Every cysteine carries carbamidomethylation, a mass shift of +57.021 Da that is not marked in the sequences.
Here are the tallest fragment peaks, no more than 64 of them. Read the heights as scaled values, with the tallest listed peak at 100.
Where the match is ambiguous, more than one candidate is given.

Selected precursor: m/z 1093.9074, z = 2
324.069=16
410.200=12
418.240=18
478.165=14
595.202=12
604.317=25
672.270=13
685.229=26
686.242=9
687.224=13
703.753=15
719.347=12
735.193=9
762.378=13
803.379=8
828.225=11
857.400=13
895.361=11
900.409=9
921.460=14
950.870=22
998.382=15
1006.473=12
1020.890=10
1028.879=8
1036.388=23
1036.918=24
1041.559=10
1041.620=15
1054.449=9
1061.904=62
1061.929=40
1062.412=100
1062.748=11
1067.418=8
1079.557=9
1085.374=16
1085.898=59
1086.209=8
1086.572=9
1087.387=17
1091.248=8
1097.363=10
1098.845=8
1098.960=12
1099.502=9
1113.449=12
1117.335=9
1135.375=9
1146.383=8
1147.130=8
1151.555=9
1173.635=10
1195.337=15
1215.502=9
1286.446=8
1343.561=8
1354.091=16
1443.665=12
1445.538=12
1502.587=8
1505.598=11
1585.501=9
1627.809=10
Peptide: DGNTCHCQCSTM(ox)DWATAR (90%)
Error: -1.4 ppm
Protein: Resistin-like gamma (Retnlg, Q8K426)
Observed mass: 2185.800 Da
Residues whose order the peaks leave open: G2-N3, T4-H6, C7-C9, S10-M12, A15-R18
Assigned peaks: precursor-CH4SO^2 13C at 1062.41, precursor-CH4SO^2 at 1061.90, b6 at 685.23, y5 at 604.32, y17^2 at 1036.39, y15^2 at 950.87, y4 at 418.24, y6 at 719.35, b7-NH3 at 828.23, y9 at 1054.45, y12 at 1502.59

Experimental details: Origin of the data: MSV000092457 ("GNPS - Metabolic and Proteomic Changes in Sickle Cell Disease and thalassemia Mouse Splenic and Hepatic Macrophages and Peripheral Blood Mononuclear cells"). The specimen is from Mus musculus. The study asks how macrophage metabolism and proteome are reprogrammed in two mouse models of beta-globin disorders: Berkeley sickle cell mice (Berk-ss) and beta-thalassemia mice (Hbbth3/+). Both are compared with background C57BL6/J mice. Spleen macrophages, liver macrophages and peripheral blood mononuclear cells were profiled by metabolomics and proteomics. Experimental condition: material: spleen macrophages; health: beta-thalassemia; genotype: Hbbth3/+ (heterozygous beta1/beta2 globin deletion). Protein cleavage by trypsin. Source instrument: timsTOF Pro 2.